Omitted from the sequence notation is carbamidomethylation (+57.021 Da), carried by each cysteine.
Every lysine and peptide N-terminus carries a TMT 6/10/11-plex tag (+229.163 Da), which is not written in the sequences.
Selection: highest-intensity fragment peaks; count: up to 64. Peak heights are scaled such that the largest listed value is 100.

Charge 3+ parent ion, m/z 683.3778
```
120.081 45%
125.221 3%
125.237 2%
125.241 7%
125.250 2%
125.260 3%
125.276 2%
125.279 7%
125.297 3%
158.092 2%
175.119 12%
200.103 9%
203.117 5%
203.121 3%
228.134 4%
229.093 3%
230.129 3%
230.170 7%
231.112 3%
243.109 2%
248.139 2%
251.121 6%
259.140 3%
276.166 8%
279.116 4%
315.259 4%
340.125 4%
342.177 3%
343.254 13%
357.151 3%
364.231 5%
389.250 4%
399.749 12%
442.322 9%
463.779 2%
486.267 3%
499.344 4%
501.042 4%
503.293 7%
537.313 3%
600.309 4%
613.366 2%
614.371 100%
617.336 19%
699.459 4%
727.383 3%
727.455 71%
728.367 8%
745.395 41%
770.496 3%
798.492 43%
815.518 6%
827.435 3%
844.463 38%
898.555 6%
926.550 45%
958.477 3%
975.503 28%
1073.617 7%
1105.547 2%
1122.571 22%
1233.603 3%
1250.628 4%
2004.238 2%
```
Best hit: IVGDLAQFMVQNNLTR
Confidence: 99%
Other contenders: none close
Modifications: only the fixed ones
Formula: C87[13C]4H151N24[15N]O26S
Calculated monoisotopic mass: 2047.1087 Da
Cleavages seen: 15 of 15
From protein: Pyruvate carboxylase (pc, A0A8C5FNX4)
Organism: Gadus morhua
Neutral mass: 2047.112 Da
Matched peaks:
m/z 175.119: y1
m/z 276.166: y2
m/z 389.250: y3
m/z 503.293: y4
m/z 617.336: y5
m/z 745.395: y6
m/z 844.463: y7
m/z 975.503: y8
m/z 1122.571: y9
m/z 1250.628: y10
m/z 343.254: b1
m/z 442.322: b2
m/z 499.344: b3
m/z 614.371: b4
m/z 727.455: b5
m/z 798.492: b6
m/z 926.550: b7
m/z 1073.617: b8
m/z 158.092: y1-NH3
m/z 259.140: y2-NH3
m/z 486.267: y4-NH3
m/z 600.309: y5-NH3
m/z 727.383: y6-H2O
m/z 728.367: y6-NH3
m/z 827.435: y7-NH3
m/z 958.477: y8-NH3
m/z 1105.547: y9-NH3
m/z 1233.603: y10-NH3
m/z 315.259: a1
m/z 699.459: a5
m/z 770.496: a6
m/z 898.555: a7
m/z 200.103: internal-AQ
m/z 228.134: internal-VQ
m/z 229.093: internal-NN
m/z 243.109: internal-QN
m/z 251.121: internal-FM-CO
m/z 279.116: internal-FM
m/z 342.177: internal-VQN
m/z 357.151: internal-QNN
m/z 120.081: imm F
m/z 230.170: intact tag

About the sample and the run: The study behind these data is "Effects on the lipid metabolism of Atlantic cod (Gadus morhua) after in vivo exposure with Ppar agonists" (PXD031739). Sampled organism(s): Gadus morhua. Recorded for this sample: material: liver. Protease: trypsin. Spectra were acquired by HCD fragmentation; the instrument was Q Exactive.